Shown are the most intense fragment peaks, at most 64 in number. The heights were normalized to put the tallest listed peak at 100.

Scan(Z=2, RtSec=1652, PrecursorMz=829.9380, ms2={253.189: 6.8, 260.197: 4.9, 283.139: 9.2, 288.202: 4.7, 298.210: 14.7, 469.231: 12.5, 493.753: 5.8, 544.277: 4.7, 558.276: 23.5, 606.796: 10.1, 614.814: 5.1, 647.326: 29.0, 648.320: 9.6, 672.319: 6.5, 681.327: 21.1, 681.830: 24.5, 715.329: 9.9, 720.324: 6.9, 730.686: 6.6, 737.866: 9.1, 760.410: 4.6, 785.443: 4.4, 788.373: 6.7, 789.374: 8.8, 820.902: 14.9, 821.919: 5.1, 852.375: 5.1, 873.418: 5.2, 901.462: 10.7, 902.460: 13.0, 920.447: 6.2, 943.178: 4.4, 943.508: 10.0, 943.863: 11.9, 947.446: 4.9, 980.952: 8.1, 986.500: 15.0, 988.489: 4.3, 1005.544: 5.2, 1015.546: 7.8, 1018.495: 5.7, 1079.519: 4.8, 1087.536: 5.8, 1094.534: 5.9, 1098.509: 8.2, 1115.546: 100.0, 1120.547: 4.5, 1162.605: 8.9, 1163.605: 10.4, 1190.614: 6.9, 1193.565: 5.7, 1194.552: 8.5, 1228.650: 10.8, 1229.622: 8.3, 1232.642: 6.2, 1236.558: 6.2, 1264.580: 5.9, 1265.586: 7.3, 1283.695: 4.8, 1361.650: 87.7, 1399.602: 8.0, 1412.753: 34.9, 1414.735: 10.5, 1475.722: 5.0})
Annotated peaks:
mz,ion
715.329,y6
852.375,y7
1079.519,y9
1193.565,y10
1264.580,y11
1361.650,y12
681.327,y12(2+)
737.866,y13(2+)
298.210,b3
1283.695,b12
1412.753,b13
672.319,y12-H2O(2+)
283.139,int PAN
647.326,int PANINH
681.830,y12(2+) 13C
1265.586,y11 13C
Shortlist: {"AIIPANINHPELEPM": 0.90}
Calculated mass: 1657.8498 Da; Mass error: +7.0 ppm; Matched intensity: 37%; Backbone bonds with an ion: 9 of 14; Protein: Phosphomethylpyrimidine synthase (thiC, Q1D4L3); Precursor neutral mass: 1657.861 Da; Termini: one end was not made by the enzyme; Stretches of unproven order: A1-I2, I7-N8, P10-L12, P14-M15

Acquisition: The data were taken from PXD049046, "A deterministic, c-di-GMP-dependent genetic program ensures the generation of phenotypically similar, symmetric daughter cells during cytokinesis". Sample origin: Myxococcus xanthus. Sample details: material: cells; treatment: biotin 100 µM and cephalexin 35 µg/ml; time: 4 h; medium: 1% CTT liquid medium; extract: streptavidin enrichment of biotinylated proteins, on-bead tryptic digest. Proteins were proteolysed with trypsin. Acquisition details: instrument Orbitrap Exploris 480, fragmentation HCD.